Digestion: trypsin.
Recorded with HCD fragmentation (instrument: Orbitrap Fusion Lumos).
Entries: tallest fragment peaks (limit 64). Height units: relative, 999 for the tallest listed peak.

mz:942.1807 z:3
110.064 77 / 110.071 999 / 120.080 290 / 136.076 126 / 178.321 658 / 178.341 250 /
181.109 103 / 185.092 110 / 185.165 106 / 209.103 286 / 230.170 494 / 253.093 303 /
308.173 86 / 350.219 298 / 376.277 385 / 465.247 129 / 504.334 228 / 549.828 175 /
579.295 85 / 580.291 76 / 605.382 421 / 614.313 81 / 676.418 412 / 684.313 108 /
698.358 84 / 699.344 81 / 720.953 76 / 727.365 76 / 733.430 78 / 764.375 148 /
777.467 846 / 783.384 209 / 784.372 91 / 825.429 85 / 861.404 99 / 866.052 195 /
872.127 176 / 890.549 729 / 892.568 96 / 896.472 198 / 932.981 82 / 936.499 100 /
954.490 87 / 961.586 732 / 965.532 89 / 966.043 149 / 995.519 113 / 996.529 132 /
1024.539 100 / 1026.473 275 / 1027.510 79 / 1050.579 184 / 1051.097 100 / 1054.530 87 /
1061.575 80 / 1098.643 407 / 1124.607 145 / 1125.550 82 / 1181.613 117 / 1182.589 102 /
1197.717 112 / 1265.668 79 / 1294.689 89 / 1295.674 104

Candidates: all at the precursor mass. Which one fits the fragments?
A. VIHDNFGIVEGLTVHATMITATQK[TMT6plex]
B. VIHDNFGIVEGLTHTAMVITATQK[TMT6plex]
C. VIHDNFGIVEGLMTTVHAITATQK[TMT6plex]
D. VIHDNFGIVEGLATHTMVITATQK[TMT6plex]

C = VIHDNFGIVEGLMTTVHAITATQK[TMT6plex]. Ion types: b and y; matched: 16 for A, 16 for B, 19 for C and 15 for D.

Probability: 0.99
Marked peaks: imm(H) = 110.071, imm(F) = 120.080, internal HA-CO = 181.109, a2 = 185.165, internal HA = 209.103, intact tag = 230.170, internal HD = 253.093, internal VHA = 308.173, b3 = 350.219, y1 = 376.277, b4 = 465.247, y2 = 504.334, y8²⁺ = 549.828, b5 = 579.295, y3 = 605.382, y4 = 676.418, y5 = 777.467, b7 = 783.384, y6 = 890.549, b8 = 896.472, parent-NH3³⁺ = 936.499, y7 = 961.586, b9 = 995.519, b9+i = 996.529, b19²⁺ = 1024.539, y8 = 1098.643, b11 = 1181.613, y9 = 1197.717, b12 = 1294.689